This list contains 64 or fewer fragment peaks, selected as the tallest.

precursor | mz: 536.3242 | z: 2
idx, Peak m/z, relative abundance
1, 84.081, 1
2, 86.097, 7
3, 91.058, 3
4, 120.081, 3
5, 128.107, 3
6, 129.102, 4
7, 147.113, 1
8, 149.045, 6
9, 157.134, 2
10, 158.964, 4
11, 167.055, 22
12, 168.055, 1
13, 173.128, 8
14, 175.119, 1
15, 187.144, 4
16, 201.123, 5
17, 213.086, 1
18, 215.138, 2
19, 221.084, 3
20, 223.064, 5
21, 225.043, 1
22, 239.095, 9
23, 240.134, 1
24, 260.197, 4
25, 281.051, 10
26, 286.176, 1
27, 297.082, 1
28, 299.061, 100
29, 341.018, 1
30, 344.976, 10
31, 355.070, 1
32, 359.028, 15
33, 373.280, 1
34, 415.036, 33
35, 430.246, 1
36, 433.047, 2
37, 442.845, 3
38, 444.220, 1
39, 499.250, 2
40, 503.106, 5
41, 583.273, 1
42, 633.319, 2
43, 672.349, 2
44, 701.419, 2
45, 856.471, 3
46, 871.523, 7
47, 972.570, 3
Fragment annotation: a2 at 173.128; y8 at 871.523; Imm-L/I at 86.097; b2 at 201.123; y2 at 260.197; y9 at 972.570; y6 at 701.419; b3-H2O at 240.134; y3 at 373.280; Imm-K-NH3 at 84.081; b6-NH3 at 583.273
Candidates:
  VTGLDNVIKI, probability 90%
Elemental formula: C48H86N12O15
Calculated monoisotopic mass: 1070.6336 Da
Precursor error: +0.3 ppm
Taxon: Candidatus Nitrosocaldus
Order not fixed by the main ion series: G3-L4, D5-V7, K9-I10

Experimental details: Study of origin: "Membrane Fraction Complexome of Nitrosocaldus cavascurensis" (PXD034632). Derived from Candidatus Nitrosocaldus cavascurensis. Experimental condition: material: cell membrane fraction; medium: freshwater medium with 1 mM ammonium chloride and 1 mM pyruvate; setting: bioreactor batch culture at 68 °C, pH 7.0; extract: n-dodecyl-beta-D-maltoside solubilized membrane proteins, blue-native PAGE gel bands. The peptides come from proteins digested with trypsin. Mass spectrometer: Q Exactive HF. The software merged each recognised isotope cluster into one peak at charge 1.